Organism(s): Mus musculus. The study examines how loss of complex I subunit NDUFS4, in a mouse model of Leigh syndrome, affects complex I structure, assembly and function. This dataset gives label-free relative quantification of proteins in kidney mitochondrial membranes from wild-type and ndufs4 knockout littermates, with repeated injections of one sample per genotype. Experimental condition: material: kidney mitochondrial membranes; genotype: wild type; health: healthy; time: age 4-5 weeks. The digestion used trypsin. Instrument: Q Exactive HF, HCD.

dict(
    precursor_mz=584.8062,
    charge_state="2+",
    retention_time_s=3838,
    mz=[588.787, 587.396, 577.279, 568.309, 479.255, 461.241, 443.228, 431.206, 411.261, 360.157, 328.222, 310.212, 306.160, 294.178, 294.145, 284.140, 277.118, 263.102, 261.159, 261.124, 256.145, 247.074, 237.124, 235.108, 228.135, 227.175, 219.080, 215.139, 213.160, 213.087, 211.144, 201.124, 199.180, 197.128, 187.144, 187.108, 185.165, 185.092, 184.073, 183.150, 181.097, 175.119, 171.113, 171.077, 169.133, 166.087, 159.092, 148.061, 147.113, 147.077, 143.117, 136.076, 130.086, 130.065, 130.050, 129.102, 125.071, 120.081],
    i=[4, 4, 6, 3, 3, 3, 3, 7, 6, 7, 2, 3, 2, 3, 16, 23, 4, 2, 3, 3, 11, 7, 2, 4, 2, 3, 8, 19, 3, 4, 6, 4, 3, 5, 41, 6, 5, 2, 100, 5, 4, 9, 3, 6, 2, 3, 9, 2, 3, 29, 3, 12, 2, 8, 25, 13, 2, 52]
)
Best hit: TIITYPWFQ
Confidence in the match: 99%
Modified residues: none; Calculated mass: 1167.5964 Da; Error: +1.2 ppm; Share of listed intensity explained: 52%; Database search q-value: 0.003; Precursor neutral mass: 1167.598 Da; Termini: one end was not made by the enzyme
Assigned peaks: imm F (120.081) | a(2)+ (187.144) | y(1)+ (147.077) | y(1)-NH3+ (130.050) | int. PW (284.140) | b(2)+ (215.139) | y(2)+ (294.145) | imm Y (136.076) | int. PW-CO (256.145) | imm W (159.092) | int. PWF (431.206) | b(4)-H2O+ (411.261) | y(4)+ (577.279) | b(2)-H2O+ (197.128) | y(2)-NH3+ (277.118) | int. II (227.175) | int. YP (261.124) | b(3)-H2O+ (310.212) | int. II-CO (199.180) | b(3)+ (328.222)